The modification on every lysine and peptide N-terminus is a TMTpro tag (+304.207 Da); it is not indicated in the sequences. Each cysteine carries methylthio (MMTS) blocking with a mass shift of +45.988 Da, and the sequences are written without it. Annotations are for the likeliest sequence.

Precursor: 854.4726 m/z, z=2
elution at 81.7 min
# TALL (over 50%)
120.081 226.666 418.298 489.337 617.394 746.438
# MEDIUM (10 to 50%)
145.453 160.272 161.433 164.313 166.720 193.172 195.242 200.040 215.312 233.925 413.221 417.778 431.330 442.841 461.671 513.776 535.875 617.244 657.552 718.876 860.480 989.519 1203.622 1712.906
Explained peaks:
b1	418.30
b2	489.34
b3	617.39
b4	746.44
b5	860.48
b6	989.52
b8	1203.62
imm(F)	120.08
Putative peptide: LAQENEVDFILL (very strong)
Calculated monoisotopic mass: 1706.9415 Da
Mass error: -6.4 ppm
Share of listed intensity explained: 42%
Bonds covered: 7 of 11
Species: Homo sapiens
Neutral mass: 1706.931 Da

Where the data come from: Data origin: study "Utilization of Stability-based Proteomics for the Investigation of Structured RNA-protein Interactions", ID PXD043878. Species of origin: Homo sapiens. The sample: strain: LNCaP; material: nuclear lysate. Enzymatic digestion was performed using trypsin. Acquisition: HCD on Orbitrap Exploris 480.